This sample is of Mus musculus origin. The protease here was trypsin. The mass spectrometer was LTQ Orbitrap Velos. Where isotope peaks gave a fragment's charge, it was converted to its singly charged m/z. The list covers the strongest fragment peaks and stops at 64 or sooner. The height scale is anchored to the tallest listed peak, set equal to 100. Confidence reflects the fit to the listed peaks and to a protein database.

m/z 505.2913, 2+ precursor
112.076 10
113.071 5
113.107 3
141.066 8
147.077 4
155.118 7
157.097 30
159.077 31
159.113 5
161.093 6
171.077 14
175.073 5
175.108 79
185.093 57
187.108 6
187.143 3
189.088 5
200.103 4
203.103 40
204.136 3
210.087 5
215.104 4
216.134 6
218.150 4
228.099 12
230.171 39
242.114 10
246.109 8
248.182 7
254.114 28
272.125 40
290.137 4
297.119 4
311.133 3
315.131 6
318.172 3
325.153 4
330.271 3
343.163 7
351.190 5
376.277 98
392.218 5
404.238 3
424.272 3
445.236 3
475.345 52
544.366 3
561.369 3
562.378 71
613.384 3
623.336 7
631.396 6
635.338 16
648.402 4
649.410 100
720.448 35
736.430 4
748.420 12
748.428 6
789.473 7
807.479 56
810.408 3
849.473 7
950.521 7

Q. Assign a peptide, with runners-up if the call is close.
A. TTSASSVK(tmt) - 99%

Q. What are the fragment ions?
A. 141.066 is int(SA-H2O), 147.077 is int(SS-CO), 159.077 is int(SA), 159.113 is int(SV-CO), 161.093 is int(TS-CO), 171.077 is int(TS-H2O), 175.073 is int(SS), 175.108 is a2, 185.093 is b2-H2O, 187.108 is int(SV), 189.088 is int(TS), 203.103 is b2, 228.099 is int(SAS-H2O), 230.171 is intact tag, 246.109 is int(SAS), 272.125 is b3-H2O, 290.137 is b3, 343.163 is b4-H2O, 376.277 is y1, 475.345 is y2, 544.366 is y3-H2O, 562.378 is y3, 631.396 is y4-H2O, 649.410 is y4, 720.448 is y5, 789.473 is y6-H2O, 807.479 is y6

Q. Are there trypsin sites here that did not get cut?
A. No site was missed.

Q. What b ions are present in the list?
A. b2 and b3.

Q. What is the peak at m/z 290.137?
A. That's b3 at m/z 290.137, in other words the first 3 residues (TTS), charge 1+.

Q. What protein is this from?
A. Microtubule-associated protein 4 (Map4, P27546), residues 836 to 843.